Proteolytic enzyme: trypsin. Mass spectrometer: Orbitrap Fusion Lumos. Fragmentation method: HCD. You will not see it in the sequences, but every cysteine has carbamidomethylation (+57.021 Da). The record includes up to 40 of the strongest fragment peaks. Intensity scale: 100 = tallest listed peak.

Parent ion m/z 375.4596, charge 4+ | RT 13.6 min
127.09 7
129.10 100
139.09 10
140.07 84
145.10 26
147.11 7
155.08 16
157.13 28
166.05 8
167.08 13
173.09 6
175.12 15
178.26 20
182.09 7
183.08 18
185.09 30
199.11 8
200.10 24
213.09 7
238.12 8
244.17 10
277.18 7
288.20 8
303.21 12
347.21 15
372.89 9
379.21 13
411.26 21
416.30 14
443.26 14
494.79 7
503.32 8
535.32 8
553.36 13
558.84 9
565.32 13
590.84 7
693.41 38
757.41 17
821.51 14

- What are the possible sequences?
  ETAQAIKGM(+15.99)HIRK - secure

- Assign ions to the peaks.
  y1-H2O (129.10) | y6-CH4SO (693.41) | y7-CH4SO++ (411.26) | y6 (757.41) | y6-CH4SO++ (347.21) | y7++ (443.26) | y7-CH4SO (821.51) | y3 (416.30) | y4 (553.36) | y6++ (379.21) | y2 (303.21) | y9++ (535.32) | y9-CH4SO++ (503.32) | b2-H2O (213.09) | y4++ (277.18) | y1 (147.11) | y10-NH3++ (590.84)

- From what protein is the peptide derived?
  Large ribosomal subunit protein uL22 (RPL17, P18621), residues 31 to 43.

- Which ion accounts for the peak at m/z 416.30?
  m/z 416.30 is assigned as y3, that is, the last 3 residues (IRK), charge 1+.

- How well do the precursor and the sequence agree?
  The error is +0.5 ppm, given a calculated m/z of 375.4594.

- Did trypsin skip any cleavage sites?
  The missed-cleavage count is 2, with no cut after K7 and R12.